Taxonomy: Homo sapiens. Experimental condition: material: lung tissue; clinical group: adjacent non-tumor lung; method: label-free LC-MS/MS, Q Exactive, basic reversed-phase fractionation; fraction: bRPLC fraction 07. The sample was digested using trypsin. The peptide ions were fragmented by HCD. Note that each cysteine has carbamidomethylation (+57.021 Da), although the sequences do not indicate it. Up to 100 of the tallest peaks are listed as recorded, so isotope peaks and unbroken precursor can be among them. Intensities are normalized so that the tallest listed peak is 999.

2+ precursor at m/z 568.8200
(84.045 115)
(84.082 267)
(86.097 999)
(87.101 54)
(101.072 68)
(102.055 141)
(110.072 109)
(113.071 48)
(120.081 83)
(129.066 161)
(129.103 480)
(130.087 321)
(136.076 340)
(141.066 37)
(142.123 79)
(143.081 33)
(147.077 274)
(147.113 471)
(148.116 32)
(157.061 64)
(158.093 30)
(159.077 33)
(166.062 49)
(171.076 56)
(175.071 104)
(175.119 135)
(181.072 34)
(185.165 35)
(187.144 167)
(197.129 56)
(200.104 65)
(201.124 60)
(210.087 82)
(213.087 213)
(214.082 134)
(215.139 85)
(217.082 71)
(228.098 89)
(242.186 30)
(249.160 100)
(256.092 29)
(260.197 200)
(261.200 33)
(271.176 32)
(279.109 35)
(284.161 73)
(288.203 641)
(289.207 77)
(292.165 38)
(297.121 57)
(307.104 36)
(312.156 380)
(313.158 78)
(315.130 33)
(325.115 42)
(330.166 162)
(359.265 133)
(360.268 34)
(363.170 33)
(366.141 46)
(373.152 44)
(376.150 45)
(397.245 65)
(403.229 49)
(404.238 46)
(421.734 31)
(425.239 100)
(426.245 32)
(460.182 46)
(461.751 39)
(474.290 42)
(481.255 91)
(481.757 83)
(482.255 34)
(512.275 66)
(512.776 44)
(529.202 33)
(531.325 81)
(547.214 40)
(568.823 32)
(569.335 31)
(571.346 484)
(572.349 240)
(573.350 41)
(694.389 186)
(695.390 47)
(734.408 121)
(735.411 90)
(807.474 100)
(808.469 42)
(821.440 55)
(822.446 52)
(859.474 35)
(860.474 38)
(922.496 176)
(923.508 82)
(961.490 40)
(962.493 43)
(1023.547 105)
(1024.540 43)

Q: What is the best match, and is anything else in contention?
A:
- ITDLYKDLR (99%)

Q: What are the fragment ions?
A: 84.082 -> imm. K-NH3 | 86.097 -> imm. L/I | 87.101 -> imm. L/I isotope | 136.076 -> imm. Y | 158.093 -> y1-NH3 | 175.119 -> y1 | 187.144 -> a2 | 197.129 -> b2-H2O | 215.139 -> b2 | 217.082 -> int. TD | 271.176 -> y2-NH3 | 288.203 -> y2 | 289.207 -> y2 isotope | 292.165 -> int. YK | 312.156 -> b3-H2O | 313.158 -> b3-H2O isotope | 330.166 -> b3 | 403.229 -> y3 | 404.238 -> y6++ | 425.239 -> b4-H2O | 426.245 -> b4-H2O isotope | 461.751 -> y7++ | 512.275 -> y8++ | 512.776 -> y8++ isotope | 531.325 -> y4 | 568.823 -> precursor++ | 694.389 -> y5 | 695.390 -> y5 isotope | 734.408 -> b6 | 735.411 -> b6 isotope | 807.474 -> y6 | 922.496 -> y7 | 1023.547 -> y8